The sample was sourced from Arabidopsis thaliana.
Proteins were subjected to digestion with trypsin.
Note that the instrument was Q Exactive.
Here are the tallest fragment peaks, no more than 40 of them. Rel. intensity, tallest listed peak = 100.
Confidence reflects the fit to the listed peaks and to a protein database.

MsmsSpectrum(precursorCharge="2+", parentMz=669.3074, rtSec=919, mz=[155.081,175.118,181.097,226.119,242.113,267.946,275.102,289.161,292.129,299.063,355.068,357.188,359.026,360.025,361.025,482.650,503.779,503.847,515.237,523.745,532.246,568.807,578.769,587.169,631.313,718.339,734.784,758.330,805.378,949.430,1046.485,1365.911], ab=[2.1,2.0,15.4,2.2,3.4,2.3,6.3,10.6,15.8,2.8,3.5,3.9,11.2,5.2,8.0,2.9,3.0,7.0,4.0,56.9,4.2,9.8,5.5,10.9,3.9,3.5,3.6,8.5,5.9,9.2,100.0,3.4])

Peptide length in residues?
The peptide has 12 residues.

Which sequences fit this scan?
YQPGSSSVQDNR
Conf.: 99%
Other contenders: n/a

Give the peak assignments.
155.081,internal PG
175.118,y1
226.119,internal QP
242.113,internal PGS
275.102,b2-17
289.161,y2
292.129,b2
515.237,y10-17^2+
523.745,y10^2+
532.246,y4
578.769,y11-18^2+
631.313,y5
718.339,y6
805.378,y7
949.430,y9
1046.485,y10